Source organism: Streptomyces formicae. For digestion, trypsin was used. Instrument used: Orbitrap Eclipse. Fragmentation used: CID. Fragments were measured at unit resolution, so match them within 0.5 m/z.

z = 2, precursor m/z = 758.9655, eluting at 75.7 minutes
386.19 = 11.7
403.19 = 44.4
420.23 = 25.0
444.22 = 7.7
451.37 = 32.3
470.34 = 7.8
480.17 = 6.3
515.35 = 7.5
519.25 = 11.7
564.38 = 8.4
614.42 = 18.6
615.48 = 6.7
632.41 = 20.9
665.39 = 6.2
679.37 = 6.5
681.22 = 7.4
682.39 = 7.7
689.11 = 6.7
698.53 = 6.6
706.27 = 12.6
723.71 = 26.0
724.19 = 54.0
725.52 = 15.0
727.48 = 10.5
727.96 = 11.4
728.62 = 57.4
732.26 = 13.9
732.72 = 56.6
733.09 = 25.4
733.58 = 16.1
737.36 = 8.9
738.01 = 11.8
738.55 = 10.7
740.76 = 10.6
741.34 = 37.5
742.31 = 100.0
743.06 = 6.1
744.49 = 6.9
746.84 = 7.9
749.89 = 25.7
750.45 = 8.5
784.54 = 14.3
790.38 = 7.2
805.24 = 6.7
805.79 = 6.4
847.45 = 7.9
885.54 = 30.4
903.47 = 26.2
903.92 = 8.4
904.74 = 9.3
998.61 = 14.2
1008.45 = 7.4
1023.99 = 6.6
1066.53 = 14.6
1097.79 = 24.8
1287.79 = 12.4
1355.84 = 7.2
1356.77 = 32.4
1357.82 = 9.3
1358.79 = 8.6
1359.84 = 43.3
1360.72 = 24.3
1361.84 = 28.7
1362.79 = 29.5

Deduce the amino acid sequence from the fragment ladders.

The precursor at m/z 758.9655 with charge 2+ has a neutral mass of 1515.916 Da.

y series, C-terminal end first, starting from the mass of water plus a proton (19.018):
y1 451.37: +432.35 = K(+304.21)
y3 727.48: +276.11 = a gap that fits E + F, or E + M(+15.99), or L/I + Y (order open)
y4 784.54: +57.06 = G
y5 885.54: +101.00 = T
y6 998.61: +113.07 = L/I
y7 1097.79: +99.18 = V
From the last y ion to the intact peptide (MH+): 419.13 = D with the terminal +304.21

Stepping through the b ions from the N-terminus, beginning from a proton (1.007):
b1 420.23: +419.22 = D with the terminal +304.21
b2 519.25: +99.02 = V
b3 632.41: +113.16 = L/I
b5 790.38: +157.97 = a gap that fits A + S, or G + T (order open)
b6 903.47: +113.09 = L/I
b7 1066.53: +163.06 = Y
Mass difference, last b ion to MH+ minus H2O: 432.38 = K(+304.21)

The matched peptide is (+304.21)-DVITGLYK(+304.21), calculated mass 1515.916 Da. Telling L from I takes more than these masses.

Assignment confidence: 0.99
Ions assigned:
- b1, 420.23
- y1, 451.37
- b2, 519.25
- y2 or b3-H2O, 614.42
- b3, 632.41
- y3, 727.48
- prec-H2O^2, 749.89
- y4, 784.54
- b5, 790.38
- y5, 885.54
- b6, 903.47
- y6, 998.61
- b7, 1066.53
- y7, 1097.79